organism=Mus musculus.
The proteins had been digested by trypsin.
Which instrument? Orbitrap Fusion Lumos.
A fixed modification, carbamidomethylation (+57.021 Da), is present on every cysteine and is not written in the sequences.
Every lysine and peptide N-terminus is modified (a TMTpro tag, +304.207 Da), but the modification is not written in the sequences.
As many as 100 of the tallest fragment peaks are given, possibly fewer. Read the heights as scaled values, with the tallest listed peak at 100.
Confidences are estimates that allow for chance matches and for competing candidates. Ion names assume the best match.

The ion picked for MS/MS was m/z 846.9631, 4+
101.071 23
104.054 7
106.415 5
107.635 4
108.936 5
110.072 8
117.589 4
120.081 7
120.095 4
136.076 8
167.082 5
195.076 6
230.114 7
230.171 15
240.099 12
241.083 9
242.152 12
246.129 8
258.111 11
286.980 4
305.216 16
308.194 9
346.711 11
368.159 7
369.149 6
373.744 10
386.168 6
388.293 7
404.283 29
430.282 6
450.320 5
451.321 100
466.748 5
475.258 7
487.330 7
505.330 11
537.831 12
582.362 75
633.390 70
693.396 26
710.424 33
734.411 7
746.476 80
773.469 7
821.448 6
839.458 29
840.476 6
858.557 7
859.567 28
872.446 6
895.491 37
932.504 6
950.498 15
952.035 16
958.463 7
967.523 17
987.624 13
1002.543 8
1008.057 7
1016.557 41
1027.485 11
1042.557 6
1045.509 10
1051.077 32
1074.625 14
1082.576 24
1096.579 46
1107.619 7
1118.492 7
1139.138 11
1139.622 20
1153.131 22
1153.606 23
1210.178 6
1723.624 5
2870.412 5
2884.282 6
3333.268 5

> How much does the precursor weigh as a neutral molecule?
3383.823 Da. Working: subtract the proton mass 1.00728 from the m/z, then multiply by 4.

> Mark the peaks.
y1 +K = 451.321, y2 +M = 582.362, y3 +Q = 710.424, y4 +E = 839.458, y5 +Q = 967.523, b1 +V = 404.283, b2 +T = 505.330, b3 +Q = 633.390, b4 +I = 746.476, b5 +L = 859.567, b6 +Q = 987.624, b11++ = 773.469, b13++ +ED = 895.491, b14++ +L = 952.035, b15++ +E = 1016.557, b16++ +C = 1096.579, b17++ +L = 1153.131, y3-NH3 = 693.396, y4-H2O = 821.448, y5-NH3 = 950.498, y5-H2O++ = 475.258, b15-NH3++ = 1008.057, internal TQ = 230.114, internal QE-H2O = 240.099, internal QI = 242.152, internal QE = 258.111, internal QEQ-H2O = 368.159, internal QEQ = 386.168, Q immonium = 101.071, M immonium = 104.054, F immonium = 120.081, intact tag = 305.216

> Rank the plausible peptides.
- VTQILQSPAFREDLECLIQEQMK | 0.99

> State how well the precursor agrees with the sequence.
The deviation from the calculated m/z of 846.9592 is +4.6 ppm.